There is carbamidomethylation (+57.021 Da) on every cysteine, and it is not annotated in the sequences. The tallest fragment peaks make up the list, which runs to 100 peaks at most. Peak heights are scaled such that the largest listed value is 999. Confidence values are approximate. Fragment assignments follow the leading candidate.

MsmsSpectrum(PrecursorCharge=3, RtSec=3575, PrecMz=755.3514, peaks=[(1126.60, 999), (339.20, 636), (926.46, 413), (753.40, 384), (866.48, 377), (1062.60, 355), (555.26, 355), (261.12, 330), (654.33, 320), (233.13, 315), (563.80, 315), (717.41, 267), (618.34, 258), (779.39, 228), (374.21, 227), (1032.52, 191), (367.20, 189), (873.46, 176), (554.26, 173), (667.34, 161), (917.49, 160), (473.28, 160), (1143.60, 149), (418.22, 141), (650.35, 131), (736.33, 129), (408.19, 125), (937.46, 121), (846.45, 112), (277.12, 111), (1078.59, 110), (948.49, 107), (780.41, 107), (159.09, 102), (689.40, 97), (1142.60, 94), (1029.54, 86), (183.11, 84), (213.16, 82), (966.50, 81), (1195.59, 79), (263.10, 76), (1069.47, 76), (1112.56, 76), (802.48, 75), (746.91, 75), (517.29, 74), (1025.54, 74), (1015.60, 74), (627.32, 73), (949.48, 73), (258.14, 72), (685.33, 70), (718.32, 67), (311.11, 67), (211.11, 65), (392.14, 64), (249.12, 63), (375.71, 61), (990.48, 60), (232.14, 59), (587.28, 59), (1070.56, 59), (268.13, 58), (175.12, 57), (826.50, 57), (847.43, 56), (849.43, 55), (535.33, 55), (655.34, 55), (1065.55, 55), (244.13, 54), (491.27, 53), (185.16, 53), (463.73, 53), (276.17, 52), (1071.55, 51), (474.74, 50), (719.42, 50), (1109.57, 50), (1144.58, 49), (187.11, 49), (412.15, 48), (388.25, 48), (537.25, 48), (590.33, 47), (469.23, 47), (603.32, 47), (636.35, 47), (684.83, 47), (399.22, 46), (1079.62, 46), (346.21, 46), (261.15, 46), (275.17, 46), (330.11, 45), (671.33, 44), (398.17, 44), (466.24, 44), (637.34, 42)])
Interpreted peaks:
- 717.41: y6
- 618.34: y5
- 1032.52: y9
- 917.49: y8
- 418.22: y3
- 736.33: b7
- 846.45: y7
- 159.09: W immonium
- 1195.59: y10
- 1069.47: b10
- 517.29: y4
- 718.32: b7-H2O
- 311.11: b2
- 232.14: y2
- 175.12: y1
- 412.15: b3
Rank 1: YM(+15.99)TPGGIFDAYDAEVTVWGR (0.99)
Mods: oxidation on M2
Monoisotopic mass: 2263.0256 Da
Precursor mass error: +3.0 ppm
Protein: Electron transfer flavoprotein small subunit (ANACAC_00252, B0M9N0)
Protein positions: 185-204
Observed mass: 2263.032 Da

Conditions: Organisms in this study: Anaerostipes caccae and Pseudoramibacter alactolyticus. Sample conditions: material: cells; time: mid-exponential phase. The digesting enzyme was trypsin. Recorded with HCD fragmentation (instrument: Q Exactive).